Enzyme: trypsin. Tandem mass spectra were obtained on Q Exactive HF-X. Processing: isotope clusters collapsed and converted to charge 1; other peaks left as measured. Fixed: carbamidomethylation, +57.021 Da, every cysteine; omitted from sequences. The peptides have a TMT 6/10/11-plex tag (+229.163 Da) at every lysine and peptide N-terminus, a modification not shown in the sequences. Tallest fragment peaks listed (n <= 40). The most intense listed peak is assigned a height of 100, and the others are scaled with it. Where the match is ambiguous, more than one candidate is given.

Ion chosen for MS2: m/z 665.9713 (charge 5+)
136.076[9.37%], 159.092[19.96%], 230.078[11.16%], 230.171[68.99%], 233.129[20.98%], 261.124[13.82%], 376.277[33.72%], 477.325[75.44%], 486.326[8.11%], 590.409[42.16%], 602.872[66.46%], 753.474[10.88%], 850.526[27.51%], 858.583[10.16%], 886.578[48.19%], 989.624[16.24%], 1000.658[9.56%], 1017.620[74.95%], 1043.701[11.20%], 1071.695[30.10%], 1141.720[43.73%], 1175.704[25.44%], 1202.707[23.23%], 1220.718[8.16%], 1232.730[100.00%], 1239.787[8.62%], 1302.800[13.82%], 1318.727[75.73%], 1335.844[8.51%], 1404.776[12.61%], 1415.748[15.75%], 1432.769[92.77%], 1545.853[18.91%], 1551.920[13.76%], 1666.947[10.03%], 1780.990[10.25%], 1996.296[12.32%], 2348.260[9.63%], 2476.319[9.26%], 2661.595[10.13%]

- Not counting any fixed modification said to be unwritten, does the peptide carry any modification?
  Yes. To be listed: deamidation on N7.

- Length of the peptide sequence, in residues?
  20 amino acid residues.

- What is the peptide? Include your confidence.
  KLGEMWN(deam)NLNDSEKQPYITK [0.90] / KLGEMWNN(deam)LNDSEKQPYITK [0.10]

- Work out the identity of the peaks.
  {"y_1": 376.277, "y_2": 477.325, "y_3": 590.409, "y_4": 753.474, "y_5": 850.526, "y_7": 1335.844, "y_9": 1551.920, "y_10": 1666.947, "y_11": 1780.990, "b_4": 886.578, "b_5": 1017.620, "b_7": 1318.727, "b_8": 1432.769, "b_9": 1545.853, "b_14": 2348.260, "b_15": 2476.319, "b_8-17": 1415.748, "a_4": 858.583, "a_5": 989.624, "a_8": 1404.776, "N(deam)N internal": 230.078, "PY-28 internal": 233.129, "PY internal": 261.124, "KQ internal": 486.326, "immonium Y": 136.076, "immonium W": 159.092, "cleaved tag": 230.171}